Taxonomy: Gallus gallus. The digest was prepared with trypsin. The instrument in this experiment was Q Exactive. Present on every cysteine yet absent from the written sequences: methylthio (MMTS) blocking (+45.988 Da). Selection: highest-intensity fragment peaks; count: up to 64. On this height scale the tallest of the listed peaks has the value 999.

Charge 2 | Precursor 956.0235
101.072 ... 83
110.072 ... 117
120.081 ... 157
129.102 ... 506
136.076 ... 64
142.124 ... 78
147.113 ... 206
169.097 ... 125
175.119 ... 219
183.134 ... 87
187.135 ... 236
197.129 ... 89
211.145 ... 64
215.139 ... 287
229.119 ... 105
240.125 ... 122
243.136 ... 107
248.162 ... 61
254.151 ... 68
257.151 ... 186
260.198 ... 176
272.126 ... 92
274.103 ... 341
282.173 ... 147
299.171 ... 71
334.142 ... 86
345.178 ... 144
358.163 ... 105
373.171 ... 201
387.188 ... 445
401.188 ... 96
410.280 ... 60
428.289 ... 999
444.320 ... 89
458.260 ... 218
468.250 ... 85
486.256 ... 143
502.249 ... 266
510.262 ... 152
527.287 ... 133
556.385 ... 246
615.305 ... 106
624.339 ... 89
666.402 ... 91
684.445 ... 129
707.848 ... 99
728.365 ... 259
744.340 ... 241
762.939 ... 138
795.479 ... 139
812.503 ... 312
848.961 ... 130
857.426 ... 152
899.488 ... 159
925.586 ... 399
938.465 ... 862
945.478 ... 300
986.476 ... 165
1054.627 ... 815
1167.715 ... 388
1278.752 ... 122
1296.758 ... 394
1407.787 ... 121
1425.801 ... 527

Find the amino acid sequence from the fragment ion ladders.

In neutral form, the 2+ precursor at m/z 956.0235 has a mass of 1910.032 Da.

We read the y series from the C-terminus, starting from water plus a proton (19.018):
y1 147.113: +128.095 = K
y2 260.198: +113.085 = L/I
y4 428.289: +168.091 = perhaps A + P (order unknown)
y5 556.385: +128.096 = K
y6 684.445: +128.060 = Q
y7 812.503: +128.058 = Q
y8 925.586: +113.083 = L/I
y9 1054.627: +129.041 = E
y10 1167.715: +113.088 = L/I
y11 1296.758: +129.043 = E
y12 1425.801: +129.043 = E
Remaining mass between the last y ion and MH+: 485.24 = a gap that this step does not resolve

For the b series, read from the N-terminus and start from a proton (1.007):
b2 215.139: +214.132 = perhaps L/I + T (order unknown)
b4 387.188: +172.049 = perhaps D + G (order unknown)
b5 486.256: +99.068 = V
b6 615.305: +129.049 = E
b7 744.340: +129.035 = E
b8 857.426: +113.086 = L/I
b9 986.476: +129.050 = E

These steps get as far as [gap 214.132][gap 172.049]VEELELQQK[gap 168.091]LK, leaving the gaps open. Leu and Ile weigh the same, so both are written L.

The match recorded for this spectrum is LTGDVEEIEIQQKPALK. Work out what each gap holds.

LT weighs 214.132, for the gap of 214.132.
GD weighs 172.048, for the gap of 172.049.
PA weighs 168.090, for the gap of 168.091.
Total: 1910.036 Da calculated, 1910.032 Da from the precursor.

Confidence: high
Matched peaks: [(147.11, "y1"), (260.20, "y2"), (428.29, "y4"), (556.39, "y5"), (684.45, "y6"), (812.50, "y7"), (925.59, "y8"), (1054.63, "y9"), (1167.72, "y10"), (1296.76, "y11"), (1425.80, "y12"), (762.94, "y13(2+)"), (848.96, "y15(2+)"), (899.49, "y16(2+)"), (215.14, "b2"), (387.19, "b4"), (486.26, "b5"), (615.31, "b6"), (744.34, "b7"), (857.43, "b8"), (986.48, "b9"), (129.10, "y1-H2O"), (410.28, "y4-H2O"), (795.48, "y7-NH3"), (1278.75, "y11-H2O"), (1407.79, "y12-H2O"), (197.13, "b2-H2O"), (254.15, "b3-H2O"), (468.25, "b5-H2O"), (458.26, "a5"), (169.10, "PA internal"), (229.12, "VE internal"), (243.14, "EI internal"), (272.13, "GDV internal"), (274.10, "TGD internal"), (358.16, "VEE internal"), (373.17, "TGDV internal"), (101.07, "imm Q")]